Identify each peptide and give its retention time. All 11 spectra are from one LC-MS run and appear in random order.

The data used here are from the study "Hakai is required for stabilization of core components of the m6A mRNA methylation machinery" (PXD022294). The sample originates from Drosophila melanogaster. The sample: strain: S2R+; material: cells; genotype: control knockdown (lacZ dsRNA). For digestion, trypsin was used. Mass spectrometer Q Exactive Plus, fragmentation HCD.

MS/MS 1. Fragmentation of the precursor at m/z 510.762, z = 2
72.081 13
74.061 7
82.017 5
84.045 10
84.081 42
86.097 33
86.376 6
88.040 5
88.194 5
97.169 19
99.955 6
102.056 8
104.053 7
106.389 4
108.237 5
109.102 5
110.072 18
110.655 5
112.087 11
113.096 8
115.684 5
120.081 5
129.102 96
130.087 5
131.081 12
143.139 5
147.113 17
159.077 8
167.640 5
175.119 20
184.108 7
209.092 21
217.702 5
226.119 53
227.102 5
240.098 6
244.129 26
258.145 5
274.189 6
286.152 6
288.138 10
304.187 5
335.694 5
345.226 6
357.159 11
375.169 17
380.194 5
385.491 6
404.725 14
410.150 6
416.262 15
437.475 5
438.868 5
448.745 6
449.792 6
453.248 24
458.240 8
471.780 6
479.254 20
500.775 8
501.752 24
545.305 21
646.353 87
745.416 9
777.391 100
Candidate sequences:
1) DKMTEAAVR: 0.99
Fragment annotation: [(72.081, "immonium V"), (74.061, "immonium T"), (84.045, "immonium E-H2O"), (84.081, "immonium K-NH3"), (88.040, "a1"), (102.056, "immonium E"), (104.053, "immonium M"), (112.087, "immonium R-NH3"), (175.119, "y1"), (226.119, "b2-H2O"), (227.102, "b2-NH3"), (244.129, "b2"), (274.189, "y2"), (345.226, "y3"), (357.159, "b3-H2O"), (375.169, "b3"), (380.194, "y7-H2O^2"), (416.262, "y4"), (453.248, "y8^2"), (501.752, "prec-H2O^2"), (545.305, "y5"), (646.353, "y6"), (777.391, "y7")]
Retention time: 31.4 min

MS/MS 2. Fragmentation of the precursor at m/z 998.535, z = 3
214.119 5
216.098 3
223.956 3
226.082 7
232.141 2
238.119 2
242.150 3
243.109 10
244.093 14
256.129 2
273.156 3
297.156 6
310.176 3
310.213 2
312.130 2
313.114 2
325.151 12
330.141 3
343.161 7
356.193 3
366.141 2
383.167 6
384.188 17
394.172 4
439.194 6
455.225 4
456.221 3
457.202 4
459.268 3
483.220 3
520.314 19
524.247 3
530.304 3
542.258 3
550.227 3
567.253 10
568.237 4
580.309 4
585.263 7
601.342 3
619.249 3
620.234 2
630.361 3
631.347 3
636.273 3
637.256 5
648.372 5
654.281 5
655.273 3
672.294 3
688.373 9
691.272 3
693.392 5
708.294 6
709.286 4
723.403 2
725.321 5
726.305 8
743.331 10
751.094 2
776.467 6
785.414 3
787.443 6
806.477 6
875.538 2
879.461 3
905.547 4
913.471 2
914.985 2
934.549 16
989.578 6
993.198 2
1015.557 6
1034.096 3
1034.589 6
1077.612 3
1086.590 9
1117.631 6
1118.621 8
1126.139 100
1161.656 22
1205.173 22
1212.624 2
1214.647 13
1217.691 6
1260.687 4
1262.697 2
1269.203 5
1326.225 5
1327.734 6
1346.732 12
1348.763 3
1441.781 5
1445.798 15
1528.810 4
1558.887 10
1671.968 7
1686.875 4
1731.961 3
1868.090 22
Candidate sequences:
1) ENVNQSAPSAQPVLIVEVENVKQPIYK: 0.99
Fragment annotation: [(214.119, "NV internal"), (216.098, "a2"), (226.082, "b2-H2O"), (238.119, "SAP-H2O internal"), (243.109, "NQ internal"), (244.093, "b2"), (256.129, "SAP internal"), (297.156, "AQP internal"), (310.176, "y2"), (310.213, "PVL internal"), (312.130, "NQS-H2O internal"), (325.151, "b3-H2O"), (330.141, "NQS internal"), (343.161, "b3"), (384.188, "QSAP internal"), (439.194, "b4-H2O"), (456.221, "NVNQ internal"), (457.202, "b4"), (520.314, "y4"), (567.253, "b5-H2O"), (568.237, "b5-NH3"), (580.309, "PSAQPV internal"), (585.263, "b5"), (631.347, "y5-NH3"), (648.372, "y5"), (654.281, "b6-H2O"), (655.273, "b6-NH3"), (672.294, "b6"), (723.403, "y12^2"), (725.321, "b7-H2O"), (726.305, "b7-NH3"), (743.331, "b7"), (776.467, "y6"), (875.538, "y7"), (934.549, "y16^2"), (989.578, "y8"), (1034.096, "y18^2"), (1034.589, "y18^2 M+1"), (1077.612, "y19^2"), (1117.631, "y20-NH3^2"), (1118.621, "y9"), (1126.139, "y20^2"), (1161.656, "y21^2"), (1205.173, "y22^2"), (1217.691, "y10"), (1260.687, "y23-NH3^2"), (1269.203, "y23^2"), (1326.225, "y24^2"), (1346.732, "y11"), (1445.798, "y12"), (1558.887, "y13"), (1671.968, "y14"), (1868.090, "y16")]
Retention time: 176.0 min

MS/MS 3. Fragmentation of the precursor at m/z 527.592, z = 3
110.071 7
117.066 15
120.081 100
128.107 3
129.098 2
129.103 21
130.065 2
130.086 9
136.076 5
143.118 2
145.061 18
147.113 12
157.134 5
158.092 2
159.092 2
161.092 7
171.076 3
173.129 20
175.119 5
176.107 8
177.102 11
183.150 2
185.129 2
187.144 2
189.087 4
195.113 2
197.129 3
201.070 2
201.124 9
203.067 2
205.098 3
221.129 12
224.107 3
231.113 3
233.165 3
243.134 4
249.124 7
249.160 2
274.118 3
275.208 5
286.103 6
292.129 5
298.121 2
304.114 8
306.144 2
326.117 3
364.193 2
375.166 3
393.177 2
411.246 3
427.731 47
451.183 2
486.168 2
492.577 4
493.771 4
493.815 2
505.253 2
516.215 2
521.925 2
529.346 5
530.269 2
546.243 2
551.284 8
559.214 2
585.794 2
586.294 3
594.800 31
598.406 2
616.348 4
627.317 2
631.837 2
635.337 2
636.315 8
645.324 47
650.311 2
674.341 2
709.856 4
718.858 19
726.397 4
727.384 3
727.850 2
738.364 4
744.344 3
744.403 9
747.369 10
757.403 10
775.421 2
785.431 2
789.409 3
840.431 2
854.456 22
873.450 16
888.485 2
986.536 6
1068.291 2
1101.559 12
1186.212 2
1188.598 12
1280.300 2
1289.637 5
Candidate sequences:
1) SGFTSDLEQC(nem)LKK: 0.99
Fragment annotation: [(117.066, "a2"), (120.081, "immonium F"), (129.103, "y1-H2O"), (130.086, "y1-NH3"), (145.061, "b2"), (147.113, "y1"), (161.092, "TS-CO internal"), (171.076, "TS-H2O internal"), (177.102, "GF-CO internal"), (189.087, "TS internal"), (203.067, "SD internal"), (205.098, "GF internal"), (221.129, "FT-CO internal"), (231.113, "FT-H2O internal"), (243.134, "LE internal"), (249.124, "FT internal"), (274.118, "b3-H2O"), (275.208, "y2"), (286.103, "TSD-H2O internal"), (292.129, "b3"), (304.114, "TSD internal"), (306.144, "GFT internal"), (364.193, "y5-NH3^2"), (375.166, "b4-H2O"), (393.177, "b4"), (451.183, "FTSD internal"), (486.168, "EQC(nem) internal"), (493.771, "y7^2"), (551.284, "y8^2"), (585.794, "y9-H2O^2"), (586.294, "y9-H2O^2 M+1"), (594.800, "y9^2"), (616.348, "y4"), (636.315, "y10-H2O^2"), (645.324, "y10^2"), (709.856, "y11-H2O^2"), (718.858, "y11^2"), (727.384, "y5-NH3"), (738.364, "y12-H2O^2"), (744.403, "y5"), (747.369, "y12^2"), (873.450, "y6"), (986.536, "y7"), (1101.559, "y8"), (1188.598, "y9"), (1289.637, "y10")]
Retention time: 149.3 min

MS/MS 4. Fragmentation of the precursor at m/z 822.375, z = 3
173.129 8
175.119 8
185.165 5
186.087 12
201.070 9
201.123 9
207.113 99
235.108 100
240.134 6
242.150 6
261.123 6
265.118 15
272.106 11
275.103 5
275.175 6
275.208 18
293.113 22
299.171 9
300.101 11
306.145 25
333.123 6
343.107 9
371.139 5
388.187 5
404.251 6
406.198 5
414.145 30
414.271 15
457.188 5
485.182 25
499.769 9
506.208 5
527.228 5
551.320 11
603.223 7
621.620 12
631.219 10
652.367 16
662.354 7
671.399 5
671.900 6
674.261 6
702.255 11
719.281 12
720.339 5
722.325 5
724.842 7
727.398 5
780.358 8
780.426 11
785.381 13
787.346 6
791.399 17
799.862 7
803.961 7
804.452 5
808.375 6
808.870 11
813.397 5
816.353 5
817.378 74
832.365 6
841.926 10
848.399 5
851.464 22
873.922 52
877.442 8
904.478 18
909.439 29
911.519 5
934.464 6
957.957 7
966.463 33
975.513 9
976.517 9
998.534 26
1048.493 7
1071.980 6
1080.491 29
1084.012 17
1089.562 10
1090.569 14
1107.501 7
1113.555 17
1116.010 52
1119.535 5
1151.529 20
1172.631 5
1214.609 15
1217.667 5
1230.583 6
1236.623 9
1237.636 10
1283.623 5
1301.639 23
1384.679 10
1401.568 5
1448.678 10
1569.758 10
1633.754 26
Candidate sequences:
1) YAAC(nem)NAIGQM(ox)STDFAQTFEKK: 0.99
Fragment annotation: [(186.087, "NA internal"), (207.113, "a2"), (235.108, "b2"), (242.150, "AIG internal"), (272.106, "AC(nem)-CO internal"), (275.208, "y2"), (299.171, "NAI internal"), (300.101, "AC(nem) internal"), (306.145, "b3"), (333.123, "GQM(ox) internal"), (343.107, "C(nem)N internal"), (371.139, "AAC(nem) internal"), (404.251, "y3"), (414.145, "AC(nem)N internal"), (485.182, "AAC(nem)N internal"), (499.769, "y8^2"), (527.228, "C(nem)NAI internal"), (551.320, "y4"), (631.219, "b5-NH3"), (652.367, "y5"), (702.255, "b6-NH3"), (719.281, "b6"), (724.842, "y12^2"), (780.358, "y13-NH3^2"), (780.426, "y6"), (785.381, "y14-CH4SO^2"), (808.375, "y14-H2O^2"), (808.870, "y14-NH3^2"), (817.378, "y14^2"), (832.365, "b7"), (841.926, "y15-CH4SO^2"), (851.464, "y7"), (873.922, "y15^2"), (877.442, "y16-CH4SO^2"), (909.439, "y16^2"), (934.464, "y17-CH4SO^2"), (957.957, "y17-NH3^2"), (966.463, "y17^2"), (998.534, "y8"), (1048.493, "y18-CH4SO^2"), (1071.980, "y18-NH3^2"), (1080.491, "y18^2"), (1084.012, "y19-CH4SO^2"), (1107.501, "y19-NH3^2"), (1113.555, "y9"), (1116.010, "y19^2"), (1119.535, "y20-CH4SO^2"), (1151.529, "y20^2"), (1214.609, "y10"), (1283.623, "y11-H2O"), (1301.639, "y11"), (1384.679, "y12-CH4SO"), (1448.678, "y12"), (1569.758, "y14-CH4SO"), (1633.754, "y14")]
Retention time: 159.5 min

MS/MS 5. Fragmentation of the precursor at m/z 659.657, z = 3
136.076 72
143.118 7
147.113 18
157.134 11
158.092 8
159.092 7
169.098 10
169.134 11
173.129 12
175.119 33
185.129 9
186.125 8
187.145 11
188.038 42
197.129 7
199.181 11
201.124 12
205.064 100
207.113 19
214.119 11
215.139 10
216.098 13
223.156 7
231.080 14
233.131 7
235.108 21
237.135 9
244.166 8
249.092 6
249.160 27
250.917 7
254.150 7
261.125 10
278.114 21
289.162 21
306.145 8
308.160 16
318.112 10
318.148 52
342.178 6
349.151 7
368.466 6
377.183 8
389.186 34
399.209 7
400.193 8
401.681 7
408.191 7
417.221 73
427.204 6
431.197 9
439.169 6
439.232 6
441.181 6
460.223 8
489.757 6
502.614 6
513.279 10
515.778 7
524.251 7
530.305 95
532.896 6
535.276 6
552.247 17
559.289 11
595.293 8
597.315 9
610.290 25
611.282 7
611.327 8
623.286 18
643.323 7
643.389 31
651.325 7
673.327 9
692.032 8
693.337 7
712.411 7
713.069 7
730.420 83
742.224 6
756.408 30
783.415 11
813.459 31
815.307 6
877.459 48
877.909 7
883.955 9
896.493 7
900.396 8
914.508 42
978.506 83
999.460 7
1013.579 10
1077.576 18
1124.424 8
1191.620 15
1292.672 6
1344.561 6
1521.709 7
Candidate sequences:
1) GM(ox)LAYAYNVTM(ox)SLIQNR: 0.99
Fragment annotation: [(136.076, "immonium Y"), (157.134, "LA-CO internal"), (158.092, "y1-NH3"), (173.129, "VT-CO internal"), (175.119, "y1"), (185.129, "LA internal"), (186.125, "NV-CO internal"), (201.124, "VT internal"), (205.064, "b2"), (207.113, "AY-CO internal"), (214.119, "NV internal"), (231.080, "TM(ox)-H2O internal"), (233.131, "M(ox)L-CO internal"), (235.108, "AY internal"), (249.092, "TM(ox) internal"), (254.150, "b3-CH4SO"), (261.125, "M(ox)L internal"), (278.114, "YN internal"), (289.162, "y2"), (306.145, "AYA internal"), (318.148, "b3"), (349.151, "AYN internal"), (377.183, "YNV internal"), (389.186, "b4"), (399.209, "y3-H2O"), (400.193, "y3-NH3"), (417.221, "y3"), (439.232, "y7^2"), (489.757, "y8^2"), (513.279, "y4-NH3"), (524.251, "a5"), (530.305, "y4"), (552.247, "b5"), (559.289, "b6-CH4SO"), (595.293, "a6"), (623.286, "b6"), (643.389, "y5"), (712.411, "y6-H2O"), (730.420, "y6"), (813.459, "y7-CH4SO"), (877.459, "y7"), (900.396, "b8"), (914.508, "y8-CH4SO"), (978.506, "y8"), (999.460, "b9"), (1013.579, "y9-CH4SO"), (1077.576, "y9"), (1191.620, "y10")]
Retention time: 181.8 min

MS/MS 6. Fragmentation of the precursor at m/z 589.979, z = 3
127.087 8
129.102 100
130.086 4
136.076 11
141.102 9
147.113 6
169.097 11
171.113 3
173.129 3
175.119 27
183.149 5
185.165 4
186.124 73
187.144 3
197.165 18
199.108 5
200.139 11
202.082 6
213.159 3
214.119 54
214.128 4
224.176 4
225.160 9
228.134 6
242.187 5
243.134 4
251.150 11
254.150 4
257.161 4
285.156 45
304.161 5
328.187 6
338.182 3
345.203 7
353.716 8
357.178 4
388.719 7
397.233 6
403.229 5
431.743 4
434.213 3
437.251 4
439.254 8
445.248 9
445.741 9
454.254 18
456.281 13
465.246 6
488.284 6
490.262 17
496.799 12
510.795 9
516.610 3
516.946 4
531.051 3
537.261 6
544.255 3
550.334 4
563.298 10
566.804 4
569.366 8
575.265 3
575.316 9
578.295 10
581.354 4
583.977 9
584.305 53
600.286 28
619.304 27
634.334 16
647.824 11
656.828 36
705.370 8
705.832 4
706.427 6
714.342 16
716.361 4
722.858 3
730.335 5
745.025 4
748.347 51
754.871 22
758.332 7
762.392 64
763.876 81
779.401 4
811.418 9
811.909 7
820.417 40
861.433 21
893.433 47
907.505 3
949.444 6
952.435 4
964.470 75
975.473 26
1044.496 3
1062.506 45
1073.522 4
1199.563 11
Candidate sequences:
1) KIVDLHSNIEESVER: 0.99
Fragment annotation: [(175.119, "y1"), (185.165, "IV-CO internal"), (200.139, "NI-CO internal"), (202.082, "SN internal"), (213.159, "IV internal"), (224.176, "b2-H2O"), (225.160, "b2-NH3"), (228.134, "NI internal"), (242.187, "b2"), (243.134, "IE internal"), (251.150, "LH internal"), (304.161, "y2"), (328.187, "IVD internal"), (338.182, "LHS internal"), (345.203, "b6-NH3^2"), (353.716, "b6^2"), (357.178, "NIE internal"), (388.719, "b7-NH3^2"), (397.233, "b7^2"), (403.229, "y3"), (439.254, "b4-NH3"), (445.248, "b8-H2O^2"), (445.741, "b8-NH3^2"), (454.254, "b8^2"), (456.281, "b4"), (465.246, "VDLH internal"), (490.262, "y4"), (510.795, "b9^2"), (566.804, "b10-NH3^2"), (569.366, "b5"), (575.316, "b10^2"), (583.977, "prec-H2O^3"), (584.305, "prec-NH3^3"), (600.286, "y10^2"), (619.304, "y5"), (647.824, "y11-H2O^2"), (656.828, "y11^2"), (705.832, "y12-NH3^2"), (706.427, "b6"), (714.342, "y12^2"), (730.335, "y6-H2O"), (748.347, "y6"), (754.871, "y13-H2O^2"), (763.876, "y13^2"), (811.418, "y14-H2O^2"), (811.909, "y14-NH3^2"), (820.417, "y14^2"), (861.433, "y7"), (907.505, "b8"), (975.473, "y8"), (1044.496, "y9-H2O"), (1062.506, "y9"), (1199.563, "y10")]
Retention time: 97.9 min

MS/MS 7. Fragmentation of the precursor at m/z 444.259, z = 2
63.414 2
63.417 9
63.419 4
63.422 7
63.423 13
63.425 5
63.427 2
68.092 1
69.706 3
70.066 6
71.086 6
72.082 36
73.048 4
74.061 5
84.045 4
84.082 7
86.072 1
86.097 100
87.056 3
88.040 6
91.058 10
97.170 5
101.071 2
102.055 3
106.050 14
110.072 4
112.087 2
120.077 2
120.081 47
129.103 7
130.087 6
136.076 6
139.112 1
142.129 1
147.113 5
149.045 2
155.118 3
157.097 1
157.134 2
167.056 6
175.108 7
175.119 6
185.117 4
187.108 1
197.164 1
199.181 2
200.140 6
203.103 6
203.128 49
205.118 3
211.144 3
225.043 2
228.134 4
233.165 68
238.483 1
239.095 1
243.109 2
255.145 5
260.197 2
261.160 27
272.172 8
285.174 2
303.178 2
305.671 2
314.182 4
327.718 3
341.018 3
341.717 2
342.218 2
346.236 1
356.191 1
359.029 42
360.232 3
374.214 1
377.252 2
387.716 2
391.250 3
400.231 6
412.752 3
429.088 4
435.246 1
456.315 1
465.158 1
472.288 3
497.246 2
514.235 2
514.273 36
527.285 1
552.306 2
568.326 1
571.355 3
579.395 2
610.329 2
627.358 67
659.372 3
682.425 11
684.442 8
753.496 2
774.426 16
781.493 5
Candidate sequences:
1) LFINQPR: 0.99
Fragment annotation: [(70.066, "immonium P"), (84.045, "immonium Q-NH3"), (86.097, "immonium L/I"), (87.056, "immonium N"), (101.071, "immonium Q"), (112.087, "immonium R-NH3"), (120.081, "immonium F"), (175.119, "y1"), (200.140, "IN-CO internal"), (228.134, "IN internal"), (233.165, "a2"), (243.109, "NQ internal"), (255.145, "y2-NH3"), (261.160, "b2"), (272.172, "y2"), (305.671, "y5-NH3^2"), (314.182, "y5^2"), (356.191, "INQ internal"), (387.716, "y6^2"), (400.231, "y3"), (497.246, "y4-NH3"), (514.273, "y4"), (610.329, "y5-NH3"), (627.358, "y5"), (774.426, "y6")]
Retention time: 86.5 min

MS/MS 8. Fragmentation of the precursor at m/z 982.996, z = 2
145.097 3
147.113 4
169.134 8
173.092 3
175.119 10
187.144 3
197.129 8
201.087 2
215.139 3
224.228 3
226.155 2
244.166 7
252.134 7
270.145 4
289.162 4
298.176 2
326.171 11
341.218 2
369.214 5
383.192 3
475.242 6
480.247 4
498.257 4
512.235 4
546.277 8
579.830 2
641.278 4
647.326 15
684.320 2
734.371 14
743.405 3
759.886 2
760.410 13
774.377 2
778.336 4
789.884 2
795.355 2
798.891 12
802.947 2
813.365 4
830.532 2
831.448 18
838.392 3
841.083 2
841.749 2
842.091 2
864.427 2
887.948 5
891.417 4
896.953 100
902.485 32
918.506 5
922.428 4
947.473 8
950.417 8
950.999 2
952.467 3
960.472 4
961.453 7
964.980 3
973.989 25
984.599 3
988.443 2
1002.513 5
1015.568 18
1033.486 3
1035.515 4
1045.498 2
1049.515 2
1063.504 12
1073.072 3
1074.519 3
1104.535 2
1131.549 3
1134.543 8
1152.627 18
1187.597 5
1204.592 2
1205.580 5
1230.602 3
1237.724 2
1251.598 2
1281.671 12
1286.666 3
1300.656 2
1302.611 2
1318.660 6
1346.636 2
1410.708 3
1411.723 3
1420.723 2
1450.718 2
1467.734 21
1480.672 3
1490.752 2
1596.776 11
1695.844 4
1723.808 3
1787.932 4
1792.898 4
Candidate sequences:
1) ATPVEGEEHLAALTAWNR: 0.99
Fragment annotation: [(145.097, "a2"), (169.134, "PV-CO internal"), (173.092, "b2"), (175.119, "y1"), (187.144, "LT-CO internal"), (197.129, "PV internal"), (215.139, "LT internal"), (252.134, "b3-H2O"), (270.145, "b3"), (289.162, "y2"), (298.176, "TPV internal"), (326.171, "PVE internal"), (341.218, "a4"), (369.214, "b4"), (383.192, "PVEG internal"), (475.242, "y3"), (480.247, "b5-H2O"), (498.257, "b5"), (512.235, "PVEGE internal"), (546.277, "y4"), (641.278, "PVEGEE internal"), (647.326, "y5"), (684.320, "b7"), (734.371, "y13^2"), (760.410, "y6"), (789.884, "y14-H2O^2"), (795.355, "b8-H2O"), (798.891, "y14^2"), (813.365, "b8"), (831.448, "y7"), (887.948, "y16-H2O^2"), (896.953, "y16^2"), (902.485, "y8"), (922.428, "a9"), (947.473, "y17^2"), (950.417, "b9"), (973.989, "prec-H2O^2"), (1015.568, "y9"), (1035.515, "a10"), (1045.498, "b10-H2O"), (1063.504, "b10"), (1134.543, "b11"), (1152.627, "y10"), (1205.580, "b12"), (1281.671, "y11"), (1300.656, "b13-H2O"), (1318.660, "b13"), (1410.708, "y12"), (1411.723, "y12 M+1"), (1450.718, "y13-NH3"), (1467.734, "y13"), (1490.752, "b15"), (1596.776, "y14"), (1695.844, "y15"), (1792.898, "y16")]
Retention time: 147.0 min

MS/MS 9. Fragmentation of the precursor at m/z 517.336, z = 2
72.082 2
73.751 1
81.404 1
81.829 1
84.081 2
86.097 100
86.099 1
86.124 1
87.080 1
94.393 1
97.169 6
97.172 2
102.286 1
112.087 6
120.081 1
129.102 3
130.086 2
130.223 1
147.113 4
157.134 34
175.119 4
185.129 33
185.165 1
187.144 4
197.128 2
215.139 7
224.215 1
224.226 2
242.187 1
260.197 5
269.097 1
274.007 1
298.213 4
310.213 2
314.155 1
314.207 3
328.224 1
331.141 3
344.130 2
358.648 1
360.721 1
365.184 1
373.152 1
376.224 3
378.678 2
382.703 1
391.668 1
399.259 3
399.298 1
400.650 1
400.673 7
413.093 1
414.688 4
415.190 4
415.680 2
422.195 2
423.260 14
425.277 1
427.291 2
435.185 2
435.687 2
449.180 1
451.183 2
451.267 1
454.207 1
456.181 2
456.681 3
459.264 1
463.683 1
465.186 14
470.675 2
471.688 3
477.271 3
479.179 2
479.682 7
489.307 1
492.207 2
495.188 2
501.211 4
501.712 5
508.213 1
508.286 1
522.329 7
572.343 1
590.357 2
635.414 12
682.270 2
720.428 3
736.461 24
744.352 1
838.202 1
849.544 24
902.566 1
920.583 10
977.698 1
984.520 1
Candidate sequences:
1) LAITLVYLK: 0.99
Fragment annotation: [(72.082, "immonium V"), (84.081, "immonium K-NH3"), (86.097, "immonium L/I"), (129.102, "y1-H2O"), (130.086, "y1-NH3"), (147.113, "y1"), (157.134, "a2"), (185.129, "b2"), (187.144, "IT-CO internal"), (197.128, "IT-H2O internal"), (215.139, "IT internal"), (242.187, "y2-H2O"), (260.197, "y2"), (298.213, "b3"), (310.213, "ITL-H2O internal"), (314.207, "TLV internal"), (328.224, "ITL internal"), (376.224, "LVY internal"), (399.259, "b4"), (423.260, "y3"), (425.277, "y7^2"), (427.291, "ITLV internal"), (477.271, "TLVY internal"), (489.307, "LVYL internal"), (522.329, "y4"), (635.414, "y5"), (736.461, "y6"), (849.544, "y7"), (902.566, "y8-H2O"), (920.583, "y8")]
Retention time: 176.4 min

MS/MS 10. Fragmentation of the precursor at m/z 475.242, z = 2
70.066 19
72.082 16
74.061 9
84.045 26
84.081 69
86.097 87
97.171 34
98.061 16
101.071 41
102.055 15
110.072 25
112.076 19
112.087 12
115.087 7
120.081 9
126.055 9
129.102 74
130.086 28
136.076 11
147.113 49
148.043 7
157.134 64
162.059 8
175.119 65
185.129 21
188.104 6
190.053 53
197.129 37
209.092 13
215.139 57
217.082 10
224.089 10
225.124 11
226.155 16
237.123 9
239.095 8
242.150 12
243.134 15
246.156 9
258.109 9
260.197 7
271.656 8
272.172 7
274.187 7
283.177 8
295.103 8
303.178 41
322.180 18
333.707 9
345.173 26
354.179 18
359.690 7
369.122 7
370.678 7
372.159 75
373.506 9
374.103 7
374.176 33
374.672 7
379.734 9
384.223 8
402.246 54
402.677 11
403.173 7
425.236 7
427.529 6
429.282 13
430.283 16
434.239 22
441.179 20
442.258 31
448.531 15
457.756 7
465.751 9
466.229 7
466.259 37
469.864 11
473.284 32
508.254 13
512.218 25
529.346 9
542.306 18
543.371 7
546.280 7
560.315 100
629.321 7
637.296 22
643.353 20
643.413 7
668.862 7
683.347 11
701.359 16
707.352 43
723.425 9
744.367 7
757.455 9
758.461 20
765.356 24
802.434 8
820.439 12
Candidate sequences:
1) EIM(ox)SAVQR: 0.99
Fragment annotation: [(72.082, "immonium V"), (84.045, "immonium E-H2O"), (86.097, "immonium L/I"), (101.071, "immonium Q"), (102.055, "a1"), (112.087, "immonium R-NH3"), (175.119, "y1"), (215.139, "a2"), (225.124, "b2-H2O"), (243.134, "b2"), (271.656, "y5-H2O^2"), (303.178, "y2"), (322.180, "y6-CH4SO^2"), (345.173, "y6-H2O^2"), (354.179, "y6^2"), (372.159, "b3-H2O"), (402.246, "y3"), (473.284, "y4"), (542.306, "y5-H2O"), (560.315, "y5"), (643.353, "y6-CH4SO"), (707.352, "y6"), (820.439, "y7")]
Retention time: 31.8 min

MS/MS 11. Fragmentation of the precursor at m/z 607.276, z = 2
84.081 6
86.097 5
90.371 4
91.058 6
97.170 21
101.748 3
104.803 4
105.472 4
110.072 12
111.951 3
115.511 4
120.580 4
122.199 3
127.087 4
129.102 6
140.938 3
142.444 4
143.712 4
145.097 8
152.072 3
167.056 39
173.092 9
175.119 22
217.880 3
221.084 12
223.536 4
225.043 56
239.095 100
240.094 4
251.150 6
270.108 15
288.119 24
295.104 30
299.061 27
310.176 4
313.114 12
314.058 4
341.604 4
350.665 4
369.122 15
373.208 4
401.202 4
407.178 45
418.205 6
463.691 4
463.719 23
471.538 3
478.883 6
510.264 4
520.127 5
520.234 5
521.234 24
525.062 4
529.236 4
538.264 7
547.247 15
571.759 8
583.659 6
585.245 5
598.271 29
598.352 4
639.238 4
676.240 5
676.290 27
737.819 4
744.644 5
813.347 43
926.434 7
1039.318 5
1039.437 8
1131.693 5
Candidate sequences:
1) ATDLHEEQDR: 0.99
Fragment annotation: [(86.097, "immonium L/I"), (110.072, "immonium H"), (145.097, "a2"), (173.092, "b2"), (175.119, "y1"), (251.150, "LH internal"), (270.108, "b3-H2O"), (288.119, "b3"), (373.208, "a4"), (401.202, "b4"), (407.178, "y6^2"), (418.205, "y3"), (463.719, "y7^2"), (510.264, "a5"), (521.234, "y8^2"), (529.236, "y4-H2O"), (538.264, "b5"), (547.247, "y4"), (571.759, "y9^2"), (598.271, "prec-H2O^2"), (676.290, "y5"), (813.347, "y6"), (926.434, "y7"), (1039.437, "b9")]
Retention time: 19.4 min